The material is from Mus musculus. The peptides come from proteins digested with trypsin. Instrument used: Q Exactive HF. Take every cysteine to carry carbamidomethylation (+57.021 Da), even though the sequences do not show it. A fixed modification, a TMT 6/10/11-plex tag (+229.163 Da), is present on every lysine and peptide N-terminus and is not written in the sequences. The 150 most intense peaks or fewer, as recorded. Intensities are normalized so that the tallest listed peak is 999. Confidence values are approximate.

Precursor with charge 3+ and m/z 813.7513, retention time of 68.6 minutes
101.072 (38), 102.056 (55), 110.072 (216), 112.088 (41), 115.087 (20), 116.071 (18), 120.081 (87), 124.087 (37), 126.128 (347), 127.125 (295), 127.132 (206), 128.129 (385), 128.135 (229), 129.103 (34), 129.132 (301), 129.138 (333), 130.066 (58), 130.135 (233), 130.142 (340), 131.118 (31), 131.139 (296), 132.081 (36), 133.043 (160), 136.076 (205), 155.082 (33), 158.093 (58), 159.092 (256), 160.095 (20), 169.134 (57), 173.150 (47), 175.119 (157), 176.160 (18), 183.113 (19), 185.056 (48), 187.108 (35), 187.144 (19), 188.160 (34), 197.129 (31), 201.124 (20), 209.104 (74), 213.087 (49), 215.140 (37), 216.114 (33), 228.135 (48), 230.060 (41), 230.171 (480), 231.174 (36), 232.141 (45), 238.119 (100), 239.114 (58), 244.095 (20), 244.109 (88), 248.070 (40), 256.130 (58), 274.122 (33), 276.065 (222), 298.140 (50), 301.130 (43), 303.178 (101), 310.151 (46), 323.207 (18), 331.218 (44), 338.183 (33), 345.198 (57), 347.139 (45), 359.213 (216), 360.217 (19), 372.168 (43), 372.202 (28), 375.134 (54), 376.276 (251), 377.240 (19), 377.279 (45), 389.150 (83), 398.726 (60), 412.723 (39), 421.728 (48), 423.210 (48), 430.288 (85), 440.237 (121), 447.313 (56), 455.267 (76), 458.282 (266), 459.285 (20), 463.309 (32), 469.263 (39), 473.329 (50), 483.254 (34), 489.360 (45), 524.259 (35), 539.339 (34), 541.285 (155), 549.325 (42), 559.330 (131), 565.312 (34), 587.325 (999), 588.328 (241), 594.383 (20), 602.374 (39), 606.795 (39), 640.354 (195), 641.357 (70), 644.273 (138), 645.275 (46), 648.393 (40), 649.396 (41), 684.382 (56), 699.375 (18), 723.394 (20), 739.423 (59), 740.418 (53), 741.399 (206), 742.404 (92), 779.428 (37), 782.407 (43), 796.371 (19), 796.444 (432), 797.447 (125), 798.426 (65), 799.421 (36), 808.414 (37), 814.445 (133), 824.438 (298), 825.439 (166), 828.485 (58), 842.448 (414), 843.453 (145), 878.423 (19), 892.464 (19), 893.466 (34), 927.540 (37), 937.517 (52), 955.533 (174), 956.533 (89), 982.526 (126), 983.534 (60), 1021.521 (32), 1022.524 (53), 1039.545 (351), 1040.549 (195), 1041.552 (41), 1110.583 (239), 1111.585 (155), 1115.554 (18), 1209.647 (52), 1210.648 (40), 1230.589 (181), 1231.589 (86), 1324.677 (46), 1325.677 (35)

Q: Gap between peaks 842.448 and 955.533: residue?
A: Measured gap 113.085 versus residue mass 113.084: a match to leucine or isoleucine (L/I).

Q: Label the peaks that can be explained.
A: y(1) = 175.12; y(2) = 232.14; y(3) = 303.18; y(4) = 440.24; y(5) = 541.29; y(6) = 640.35; y(7) = 739.42; y(8) = 796.44; y(8)²⁺ = 398.73; y(9) = 982.53; y(10) = 1039.55; y(11) = 1110.58; y(12) = 1209.65; y(13) = 1324.68; b(1) = 359.21; b(2) = 458.28; b(3) = 587.33; b(4) = 684.38; b(5) = 741.40; b(6) = 842.45; b(7) = 955.53; b(8) = 1115.55; b(9) = 1230.59; y(1)-NH3 = 158.09; y(4)-NH3 = 423.21; y(5)-NH3 = 524.26; y(9)-NH3²⁺ = 483.25; y(10)-NH3 = 1022.52; b(5)-H2O = 723.39; b(6)-H2O = 824.44; b(7)-H2O = 937.52; a(1) = 331.22; a(2) = 430.29; a(3) = 559.33; a(7) = 927.54; PG internal = 155.08; VT-H2O internal = 183.11; TL-CO internal = 187.14; TL-H2O internal = 197.13; VT internal = 201.12; HA internal = 209.10; TL internal = 215.14; GW-CO internal = 216.11; VAG internal = 228.14; PGT-H2O internal = 238.12; TH internal = 239.11; GW internal = 244.11; CD-CO internal = 248.07; PGT internal = 256.13; LC internal = 274.12; CD internal = 276.07; GWG internal = 301.13; THA internal = 310.15; VTH internal = 338.18; AGWG internal = 372.17; CDV internal = 375.13; LCD internal = 389.15; PGTLCD internal = 644.27; imm E = 102.06; imm H = 110.07; imm R-NH3 = 112.09; imm C(cam) = 133.04; imm W = 159.09; tag ion = 230.17; tag reporter = 126.13; tag reporter = 127.13; tag reporter = 127.13; tag reporter = 128.13; tag reporter = 128.14; tag reporter = 129.13; tag reporter = 129.14; tag reporter = 130.14; tag reporter = 130.14; tag reporter = 131.14; imm W isotope = 160.10; tag ion isotope = 231.17; b(1) isotope = 360.22; b(2) isotope = 459.29; b(3) isotope = 588.33; y(6) isotope = 641.36; PGTLCD internal isotope = 645.28; b(5) isotope = 742.40; y(8) isotope = 797.45; b(6)-H2O isotope = 825.44; b(6) isotope = 843.45; b(7) isotope = 956.53; y(9) isotope = 983.53; y(10) isotope = 1040.55; y(10) 2nd isotope = 1041.55; y(11) isotope = 1111.59; y(12) isotope = 1210.65; b(9) isotope = 1231.59; y(13) isotope = 1325.68

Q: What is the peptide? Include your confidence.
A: EVEPGTLCDVAGWGVVTHAGR
Reliability: very high, 99%
Not ruled out: none in contention

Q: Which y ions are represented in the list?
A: y1, y2, y3, y4, y5, y6, y7, y8, y9, y10, y11, y12 and y13.

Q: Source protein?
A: Complement factor D (Cfd, P03953), residues 142 to 162.